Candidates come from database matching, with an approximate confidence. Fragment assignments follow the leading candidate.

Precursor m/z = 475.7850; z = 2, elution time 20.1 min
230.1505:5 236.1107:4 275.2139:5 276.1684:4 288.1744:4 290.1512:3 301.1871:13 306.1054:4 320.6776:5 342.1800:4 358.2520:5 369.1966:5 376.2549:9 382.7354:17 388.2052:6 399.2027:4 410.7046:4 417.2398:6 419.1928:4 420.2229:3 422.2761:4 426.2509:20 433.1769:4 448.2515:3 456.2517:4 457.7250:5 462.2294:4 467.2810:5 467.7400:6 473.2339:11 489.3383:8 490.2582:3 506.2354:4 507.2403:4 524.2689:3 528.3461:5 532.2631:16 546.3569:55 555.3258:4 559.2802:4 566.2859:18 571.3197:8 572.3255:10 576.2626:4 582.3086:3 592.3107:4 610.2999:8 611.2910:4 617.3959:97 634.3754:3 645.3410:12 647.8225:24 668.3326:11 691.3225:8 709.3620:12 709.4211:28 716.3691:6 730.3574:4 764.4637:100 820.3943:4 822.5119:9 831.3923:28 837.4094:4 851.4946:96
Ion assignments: 230.1505 (internal-TK), 376.2549 (y3), 382.7354 (y7++), 426.2509 (y8++), 462.2294 (b5), 489.3383 (y4), 528.3461 (y5-H2O), 546.3569 (y5), 617.3959 (y6), 764.4637 (y7), 851.4946 (y8)
Likeliest peptide: VSFAGLTKK - 0.99
Error: -4.4 ppm
Share of listed intensity explained: 52%
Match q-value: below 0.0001
Order taken from the database: T7-K9

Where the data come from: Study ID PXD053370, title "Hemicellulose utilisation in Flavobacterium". The sample material stems from Flavobacterium sp. F52. Cleavage enzyme: trypsin. Acquired on Orbitrap Fusion.